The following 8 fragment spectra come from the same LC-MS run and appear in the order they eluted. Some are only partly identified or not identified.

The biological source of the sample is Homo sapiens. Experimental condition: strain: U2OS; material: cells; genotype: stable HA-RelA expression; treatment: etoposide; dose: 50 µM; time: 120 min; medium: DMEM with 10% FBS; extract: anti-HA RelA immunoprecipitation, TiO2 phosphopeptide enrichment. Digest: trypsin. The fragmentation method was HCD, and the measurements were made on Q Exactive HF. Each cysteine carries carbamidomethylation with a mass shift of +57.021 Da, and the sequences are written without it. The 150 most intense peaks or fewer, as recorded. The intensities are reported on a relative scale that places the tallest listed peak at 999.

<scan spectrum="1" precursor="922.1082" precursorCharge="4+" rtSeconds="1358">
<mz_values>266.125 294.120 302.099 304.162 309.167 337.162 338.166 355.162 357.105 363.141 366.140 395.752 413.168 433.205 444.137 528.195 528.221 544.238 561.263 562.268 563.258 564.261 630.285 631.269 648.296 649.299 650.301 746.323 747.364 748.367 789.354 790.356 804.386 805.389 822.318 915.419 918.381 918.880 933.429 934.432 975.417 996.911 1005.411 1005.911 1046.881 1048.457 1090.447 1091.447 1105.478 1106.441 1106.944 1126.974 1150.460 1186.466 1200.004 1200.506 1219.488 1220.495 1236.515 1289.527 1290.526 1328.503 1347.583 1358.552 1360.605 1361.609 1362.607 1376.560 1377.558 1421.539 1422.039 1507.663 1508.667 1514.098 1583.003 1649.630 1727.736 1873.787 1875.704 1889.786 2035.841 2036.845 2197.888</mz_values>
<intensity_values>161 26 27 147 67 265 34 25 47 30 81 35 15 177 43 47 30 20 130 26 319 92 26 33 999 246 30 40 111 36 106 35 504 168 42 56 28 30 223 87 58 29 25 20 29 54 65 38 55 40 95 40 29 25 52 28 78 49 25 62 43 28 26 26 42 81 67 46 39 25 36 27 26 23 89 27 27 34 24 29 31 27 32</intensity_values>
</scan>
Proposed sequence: AHGAPEPEGEDEKSGPCSSSSDSDS(+79.97)GDEGVSQEER, 75%; alternatively AHGAPEPEGEDEKSGPCSSSSDS(+79.97)DSGDEGVSQEER, 20%
Localization is not certain.
Taxon: Homo sapiens
Peak identities (best match): y5 = 648.296; y7 = 804.386; b6 = 563.258; b4 = 337.162; y5 13C = 649.299; y8 = 933.429; y3 = 433.205; y7 13C = 805.389; b3 = 266.125; y2 = 304.162; y4 = 561.263; y6 = 747.364; b8 = 789.354; b22 2+ 13C = 1106.944; b6 13C = 564.261; y8 13C = 934.432; b12 = 1219.488; a4 = 309.167; b11 = 1090.447; y12-H3PO4 = 1289.527; b10 = 975.417; y8-H2O = 915.419; y10 = 1105.478; y9 = 1048.457; b12 13C = 1220.495; internal-PEGED = 528.195; y13-H3PO4 = 1376.560; y12-H3PO4 13C = 1290.526; b15 2+ = 746.323; b22 2+ = 1106.441; y13-H3PO4 13C = 1377.558; b11 13C = 1091.447; y6 13C = 748.367; b8 13C = 790.356; b4 13C = 338.166; y5-NH3 = 631.269; b18 2+ 13C = 918.880; y5 13C2 = 650.301; b18 2+ = 918.381; internal-GED = 302.099; b13 = 1347.583; y4 13C = 562.268; y5-H2O = 630.285; internal-GAPE = 355.162; b20 2+ = 1005.411; b31-H3PO4 2+ = 1514.098; y4-NH3 = 544.238; b20 2+ 13C = 1005.911; internal-EPEG = 413.168

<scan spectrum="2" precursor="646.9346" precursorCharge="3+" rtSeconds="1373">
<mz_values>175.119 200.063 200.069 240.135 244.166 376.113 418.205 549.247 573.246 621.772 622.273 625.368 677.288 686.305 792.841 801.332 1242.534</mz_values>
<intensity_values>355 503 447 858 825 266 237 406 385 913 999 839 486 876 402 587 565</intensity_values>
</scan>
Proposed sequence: EKS(+79.97)GSQPACLDHMQDR, 65%; alternatively EKSGS(+79.97)QPACLDHMQDR, 25%
Localization is not certain.
Taxon: Homo sapiens
Peak identities (best match): y10 2+ 13C = 622.273; y10 2+ = 621.772; y5 = 686.305; b2-H2O = 240.135; y6 = 801.332; y10 = 1242.534; y11-NH3 2+ = 677.288; y4 = 549.247; y9 2+ = 573.246; y1 = 175.119; y3 = 418.205

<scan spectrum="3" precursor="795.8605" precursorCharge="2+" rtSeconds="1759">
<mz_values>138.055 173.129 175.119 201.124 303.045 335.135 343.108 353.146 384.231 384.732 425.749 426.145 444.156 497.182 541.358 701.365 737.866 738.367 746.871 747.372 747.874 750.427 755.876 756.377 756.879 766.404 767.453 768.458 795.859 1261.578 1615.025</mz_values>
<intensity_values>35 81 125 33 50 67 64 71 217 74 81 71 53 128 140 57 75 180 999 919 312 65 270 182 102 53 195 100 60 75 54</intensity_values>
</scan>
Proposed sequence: (-17.03)-QACTAQT(+79.97)PEPLRR, 99%
Mods: cyclisation to pyroglutamate on the N-terminus and phosphorylation on T7
Molecular formula: C62H104N21O24PS
Theoretical neutral mass: 1589.7021 Da
Error: +2.7 ppm
Share of listed intensity explained: 72%
Taxon: Homo sapiens
Peak identities: parent-H3PO4 2+ = 746.871; parent-H3PO4 2+ 13C = 747.372; parent-H3PO4 2+ 13C2 = 747.874; y6 2+ = 384.231; y6 = 767.453; y4 = 541.358; b5-H2O = 497.182; y1 = 175.119; y6 13C = 768.458; y7-H3PO4 2+ = 425.749; y6 2+ 13C = 384.732; b4-H2O = 426.145; y6-NH3 = 750.427; b3 = 343.108; parent 2+ = 795.859; b4 = 444.156

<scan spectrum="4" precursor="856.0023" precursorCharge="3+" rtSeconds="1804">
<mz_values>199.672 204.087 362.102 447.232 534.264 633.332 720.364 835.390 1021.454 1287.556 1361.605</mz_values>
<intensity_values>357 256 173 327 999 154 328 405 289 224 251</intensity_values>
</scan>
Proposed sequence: GTMDDISQEEGSS(+79.97)QGEDSVSGSQR, 30%; alternatively GTMDDIS(+79.97)QEEGSSQGEDSVSGSQR, 25%; alternatively GTMDDISQEEGS(+79.97)SQGEDSVSGSQR, 20%; alternatively GT(+79.97)MDDISQEEGSSQGEDSVSGSQR, 10%
Localization is not certain.
Taxon: Homo sapiens
Peak identities (best match): y5 = 534.264; y8 = 835.390; y7 = 720.364; y4 = 447.232; y10 = 1021.454; internal-MDD = 362.102; y6 = 633.332

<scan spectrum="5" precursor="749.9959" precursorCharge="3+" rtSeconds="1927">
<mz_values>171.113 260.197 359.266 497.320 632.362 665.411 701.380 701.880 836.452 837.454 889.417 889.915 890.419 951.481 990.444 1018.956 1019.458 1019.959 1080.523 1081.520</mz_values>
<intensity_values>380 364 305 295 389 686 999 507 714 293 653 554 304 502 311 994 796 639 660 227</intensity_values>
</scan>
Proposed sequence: IGSDGS(+79.97)QEDAKEDGFGSEVIK, 85%; alternatively IGS(+79.97)DGSQEDAKEDGFGSEVIK, 5%
Localization is not certain.
Mods: phosphorylation on S6
Molecular formula: C90H143N24O41P
Theoretical neutral mass: 2246.9580 Da
Error: +3.5 ppm
Share of listed intensity explained: 76%
Taxon: Homo sapiens
Peak identities (best match): y20-H3PO4 2+ = 1018.956; y20-H3PO4 2+ 13C = 1019.458; y8 = 836.452; y10 = 1080.523; y17-H3PO4 2+ = 889.417; y20-H3PO4 2+ 13C2 = 1019.959; y17-H3PO4 2+ 13C = 889.915; y9 = 951.481; y6 = 632.362; b2 = 171.113; y2 = 260.197; y19-H3PO4 2+ = 990.444; y3 = 359.266; y17-H3PO4 2+ 13C2 = 890.419; y8 13C = 837.454; y10 13C = 1081.520

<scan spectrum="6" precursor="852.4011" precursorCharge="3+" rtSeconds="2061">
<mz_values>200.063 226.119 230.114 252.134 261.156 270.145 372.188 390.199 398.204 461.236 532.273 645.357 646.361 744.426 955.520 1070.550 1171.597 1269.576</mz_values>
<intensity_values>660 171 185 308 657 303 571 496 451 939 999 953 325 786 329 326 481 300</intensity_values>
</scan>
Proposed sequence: EAPATQASSTTQLTDT(+79.97)QVLAAENK, 85%
Mods: phosphorylation on T16
Molecular formula: C102H172N29O45P
Theoretical neutral mass: 2554.1800 Da
Error: +0.6 ppm
Share of listed intensity explained: 88%
Taxon: Homo sapiens
Peak identities: y5 = 532.273; y6 = 645.357; y4 = 461.236; y7 = 744.426; y2 = 261.156; y3-H2O = 372.188; y3 = 390.199; y11-H3PO4 = 1171.597; internal-PATQ = 398.204; y9-H3PO4 = 955.520; y10-H3PO4 = 1070.550; y6 13C = 646.361; a3 = 270.145; y11 = 1269.576; internal-TQ = 230.114

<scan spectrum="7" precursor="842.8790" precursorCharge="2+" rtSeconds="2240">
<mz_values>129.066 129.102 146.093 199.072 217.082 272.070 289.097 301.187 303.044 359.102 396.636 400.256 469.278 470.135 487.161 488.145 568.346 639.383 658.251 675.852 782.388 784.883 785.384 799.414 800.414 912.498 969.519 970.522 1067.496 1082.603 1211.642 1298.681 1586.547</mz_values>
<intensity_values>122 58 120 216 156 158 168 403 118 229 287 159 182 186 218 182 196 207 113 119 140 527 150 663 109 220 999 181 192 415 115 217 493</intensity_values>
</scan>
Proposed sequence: QCSELGICAVS(+79.97)VGPK, 99%
Mods: phosphorylation on S11
Molecular formula: C66H114N19O26PS2
Theoretical neutral mass: 1683.7361 Da
Error: +4.3 ppm
Share of listed intensity explained: 72%
Taxon: Homo sapiens
Peak identities: y10-H3PO4 = 969.519; y8-H3PO4 = 799.414; y11-H3PO4 = 1082.603; y3 = 301.187; b3-NH3 = 359.102; y9-H3PO4 = 912.498; b4-H2O = 487.161; y13-H3PO4 = 1298.681; internal-SE-H2O = 199.072; y7-H3PO4 = 639.383; y6-H3PO4 = 568.346; y10 = 1067.496; b4-NH3 = 488.145; y5-H3PO4 = 469.278; y10-H3PO4 13C = 970.522; b2 = 289.097; y4 = 400.256; b2-NH3 = 272.070; internal-SE = 217.082; y12-H3PO4 = 1211.642; b6-NH3 = 658.251; y8-H3PO4 13C = 800.414; y1-H2O = 129.102

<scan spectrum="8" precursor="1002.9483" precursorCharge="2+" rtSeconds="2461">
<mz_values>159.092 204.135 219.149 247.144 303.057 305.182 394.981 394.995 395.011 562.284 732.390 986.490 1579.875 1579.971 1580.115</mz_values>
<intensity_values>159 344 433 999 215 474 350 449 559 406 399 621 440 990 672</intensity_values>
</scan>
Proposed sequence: VFIWNNM(+15.99)GS(+79.97)QGIQETGK, 85%
Mods: oxidation on M7 and phosphorylation on S9
Molecular formula: C84H130N23O30PS
Theoretical neutral mass: 2003.8812 Da
Error: +0.4 ppm
Share of listed intensity explained: 51%
Taxon: Homo sapiens
Peak identities: b2 = 247.144; y10-H3PO4 = 986.490; y3 = 305.182; a2 = 219.149; y5 = 562.284; y7 = 732.390; y2 = 204.135; imm(W) = 159.092